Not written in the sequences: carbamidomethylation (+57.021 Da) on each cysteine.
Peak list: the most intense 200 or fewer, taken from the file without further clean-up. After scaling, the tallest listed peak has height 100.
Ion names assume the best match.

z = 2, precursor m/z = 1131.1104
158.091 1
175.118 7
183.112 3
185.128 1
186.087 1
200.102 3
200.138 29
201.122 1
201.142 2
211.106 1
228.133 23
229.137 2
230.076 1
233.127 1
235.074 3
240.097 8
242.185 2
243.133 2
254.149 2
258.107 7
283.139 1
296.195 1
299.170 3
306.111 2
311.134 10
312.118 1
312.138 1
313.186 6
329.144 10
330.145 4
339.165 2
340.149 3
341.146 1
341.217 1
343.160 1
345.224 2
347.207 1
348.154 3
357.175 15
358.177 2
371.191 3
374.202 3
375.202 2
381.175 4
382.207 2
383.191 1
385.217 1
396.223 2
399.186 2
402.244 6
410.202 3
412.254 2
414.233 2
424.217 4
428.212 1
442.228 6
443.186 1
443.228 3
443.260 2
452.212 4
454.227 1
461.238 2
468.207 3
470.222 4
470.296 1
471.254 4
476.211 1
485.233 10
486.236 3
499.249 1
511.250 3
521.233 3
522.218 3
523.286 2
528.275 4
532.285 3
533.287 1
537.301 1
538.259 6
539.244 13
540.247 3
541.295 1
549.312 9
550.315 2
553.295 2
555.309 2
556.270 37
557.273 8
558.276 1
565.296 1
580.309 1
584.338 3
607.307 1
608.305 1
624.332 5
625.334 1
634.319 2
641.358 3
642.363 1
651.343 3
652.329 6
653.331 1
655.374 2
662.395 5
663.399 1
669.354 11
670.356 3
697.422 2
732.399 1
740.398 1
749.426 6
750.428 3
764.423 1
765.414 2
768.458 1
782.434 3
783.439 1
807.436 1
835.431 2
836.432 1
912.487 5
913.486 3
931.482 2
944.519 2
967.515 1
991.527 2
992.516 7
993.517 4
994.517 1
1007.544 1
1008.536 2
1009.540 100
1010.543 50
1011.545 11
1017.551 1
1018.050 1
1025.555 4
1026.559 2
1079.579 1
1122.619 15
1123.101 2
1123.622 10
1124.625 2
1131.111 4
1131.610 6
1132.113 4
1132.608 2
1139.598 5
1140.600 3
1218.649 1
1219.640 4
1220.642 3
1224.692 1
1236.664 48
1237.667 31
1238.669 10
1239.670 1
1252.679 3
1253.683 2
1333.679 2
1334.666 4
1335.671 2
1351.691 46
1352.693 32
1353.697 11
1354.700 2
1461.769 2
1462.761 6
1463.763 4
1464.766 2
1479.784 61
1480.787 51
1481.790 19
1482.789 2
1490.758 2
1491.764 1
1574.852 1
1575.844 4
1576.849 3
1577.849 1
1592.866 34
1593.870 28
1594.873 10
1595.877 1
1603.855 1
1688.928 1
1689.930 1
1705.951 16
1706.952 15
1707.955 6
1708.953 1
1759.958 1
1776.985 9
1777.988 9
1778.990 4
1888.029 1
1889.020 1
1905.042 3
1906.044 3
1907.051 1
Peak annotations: 158.091 [y1-NH3], 175.118 [y1], 183.112 [int(SI-H2O)], 185.128 [int(AL)], 200.102 [int(QA)], 200.138 [a2], 201.122 [int(SI)], 201.142 [a2 iso1], 211.106 [b2-NH3], 228.133 [b2], 229.137 [b2 iso1], 230.076 [int(DN)], 240.097 [int(EQ-H2O)], 242.185 [int(IK)], 243.133 [int(IE)], 258.107 [int(EQ)], 311.134 [int(EQA-H2O)], 312.138 [int(EQA-H2O) iso1], 313.186 [int(QAL)], 329.144 [int(EQA)], 330.145 [int(PYS-H2O)], 339.165 [b3-H2O], 340.149 [b3-NH3], 343.160 [int(DNI)], 345.224 [y3], 348.154 [int(PYS)], 357.175 [b3], 358.177 [b3 iso1], 371.191 [int(IEQ)], 375.202 [int(IFGG)], 385.217 [y4-NH3], 402.244 [y4], 442.228 [int(IEQA)], 443.228 [int(IEQA) iso1], 461.238 [int(IPYS)], 468.207 [b4-NH3], 470.296 [int(LIKD)], 471.254 [int(IKDN)], 485.233 [b4], 486.236 [b4 iso1], 511.250 [int(YSIF)], 528.275 [a5], 532.285 [y5-NH3], 533.287 [y5-NH3 iso1], 538.259 [b5-H2O], 539.244 [b5-NH3], 540.247 [b5-NH3 iso1], 549.312 [y5], 550.315 [y5 iso1], 556.270 [b5], 557.273 [b5 iso1], 558.276 [b5 iso2], 608.305 [int(PYSIF)], 641.358 [a6], 642.363 [a6 iso1], 651.343 [b6-H2O], 652.329 [b6-NH3], 653.331 [b6-NH3 iso1], 662.395 [y6], 663.399 [y6 iso1], 669.354 [b6], 670.356 [b6 iso1], 732.399 [y7-NH3], 740.398 [y13^2], 749.426 [y7], 750.428 [y7 iso1], 764.423 [b7-H2O], 765.414 [b7-NH3], 782.434 [b7], 783.439 [b7 iso1], 912.487 [y8], 913.486 [y8 iso1], 944.519 [y17-NH3^2], 991.527 [y9-H2O], 992.516 [y9-NH3], 993.517 [y9-NH3 iso1], 994.517 [y9-NH3 iso2], 1007.544 [b9-H2O], 1008.536 [b9-NH3], 1009.540 [y9], 1010.543 [y9 iso1], 1011.545 [y9 iso2], 1017.551 [y18^2], 1018.050 [y18^2 iso1], 1025.555 [b9], 1026.559 [b9 iso1], 1122.619 [y10], 1123.622 [y10 iso1], 1124.625 [y10 iso2], 1131.111 [prec^2], 1131.610 [prec^2 iso1], 1132.113 [prec^2 iso2], 1132.608 [prec^2 iso3], 1139.598 [b10], 1140.600 [b10 iso1], 1218.649 [y11-H2O], 1219.640 [y11-NH3], 1220.642 [y11-NH3 iso1], 1224.692 [a11], 1236.664 [y11], 1237.667 [y11 iso1], 1238.669 [y11 iso2], 1239.670 [y11 iso3], 1252.679 [b11], 1253.683 [b11 iso1], 1333.679 [y12-H2O], 1334.666 [y12-NH3], 1335.671 [y12-NH3 iso1], 1351.691 [y12], 1352.693 [y12 iso1], 1353.697 [y12 iso2], 1354.700 [y12 iso3], 1461.769 [y13-H2O], 1462.761 [y13-NH3], 1463.763 [y13-NH3 iso1], 1464.766 [y13-NH3 iso2], 1479.784 [y13], 1480.787 [y13 iso1], 1481.790 [y13 iso2], 1482.789 [y13 iso3], 1574.852 [y14-H2O], 1575.844 [y14-NH3], 1576.849 [y14-NH3 iso1], 1577.849 [y14-NH3 iso2], 1592.866 [y14], 1593.870 [y14 iso1], 1594.873 [y14 iso2], 1595.877 [y14 iso3], 1688.928 [y15-NH3], 1689.930 [y15-NH3 iso1], 1705.951 [y15], 1706.952 [y15 iso1], 1707.955 [y15 iso2], 1708.953 [y15 iso3], 1759.958 [y16-NH3], 1776.985 [y16], 1777.988 [y16 iso1], 1778.990 [y16 iso2], 1888.029 [y17-NH3], 1889.020 [y17-NH3 iso1], 1905.042 [y17], 1906.044 [y17 iso1], 1907.051 [y17 iso2]
What it could be:
- NIEQALIKDNIPYSIFGGIR (confidence 99%)
Modified residues: none
Cleavages seen: 17 of 19
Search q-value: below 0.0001
From protein: DNA 3'-5' helicase (Fjoh_3773, A5FDD0)
Taxon: Flavobacterium johnsoniae
Measured neutral mass: 2260.206 Da

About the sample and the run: This sample is of Flavobacterium johnsoniae UW101 origin. Conditions of this sample: strain: UW101; material: soluble fraction; extract: SDS-PAGE gel bands, trypsin digest. Protease for the digest: trypsin. Instrument for these spectra: Orbitrap Fusion Lumos.